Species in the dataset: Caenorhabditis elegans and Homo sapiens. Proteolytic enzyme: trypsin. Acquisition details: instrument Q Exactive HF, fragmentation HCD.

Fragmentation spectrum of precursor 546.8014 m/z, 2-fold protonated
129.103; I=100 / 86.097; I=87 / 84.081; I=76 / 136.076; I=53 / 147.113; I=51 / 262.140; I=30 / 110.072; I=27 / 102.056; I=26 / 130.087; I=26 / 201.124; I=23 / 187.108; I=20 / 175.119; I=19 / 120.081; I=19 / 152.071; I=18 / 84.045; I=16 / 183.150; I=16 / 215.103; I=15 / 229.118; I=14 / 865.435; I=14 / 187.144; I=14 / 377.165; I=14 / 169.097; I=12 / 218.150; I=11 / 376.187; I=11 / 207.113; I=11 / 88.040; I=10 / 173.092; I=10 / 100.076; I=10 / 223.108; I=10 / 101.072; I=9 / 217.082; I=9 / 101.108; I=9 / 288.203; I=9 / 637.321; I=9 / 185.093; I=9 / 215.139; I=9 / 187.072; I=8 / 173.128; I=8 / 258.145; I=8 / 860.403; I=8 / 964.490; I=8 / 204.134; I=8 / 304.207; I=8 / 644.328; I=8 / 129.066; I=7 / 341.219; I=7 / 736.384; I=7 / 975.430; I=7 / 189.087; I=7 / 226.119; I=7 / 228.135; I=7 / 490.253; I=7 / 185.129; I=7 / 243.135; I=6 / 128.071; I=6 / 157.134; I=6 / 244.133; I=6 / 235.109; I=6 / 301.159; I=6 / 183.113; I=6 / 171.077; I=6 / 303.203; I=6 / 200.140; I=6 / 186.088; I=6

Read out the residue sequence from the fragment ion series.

The neutral mass of the precursor (m/z 546.8014, 2+) is 1091.588 Da.

y series from the C-terminal end, starting value H2O + H+ (19.018):
y1 147.113: +128.095 = K
y2 262.140: +115.027 = D
y3 377.165: +115.025 = D
y4 490.253: +113.088 = L/I
y5 637.321: +147.068 = F
y6 736.384: +99.063 = V
y7 865.435: +129.051 = E
y8 964.490: +99.055 = V
Between the last y ion and the whole peptide (MH+): 128.11 = K

The peptide comes out as KVEVFIDDK, calculated mass 1091.586 Da. The masses do not tell L from I, so that choice is not read from the ladders.

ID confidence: confident
What each peak is: {"y1-H2O": 129.103, "imm. L/I": 86.097, "imm. K-NH3": 84.081, "y1": 147.113, "y2": 262.140, "imm. E": 102.056, "y1-NH3": 130.087, "imm. F": 120.081, "imm. E-H2O": 84.045, "y7": 865.435, "y3": 377.165, "int. EVF": 376.187, "imm. D": 88.040, "a1": 101.108, "y5": 637.321, "y8": 964.490, "y6": 736.384, "y4": 490.253, "y2-H2O": 244.133}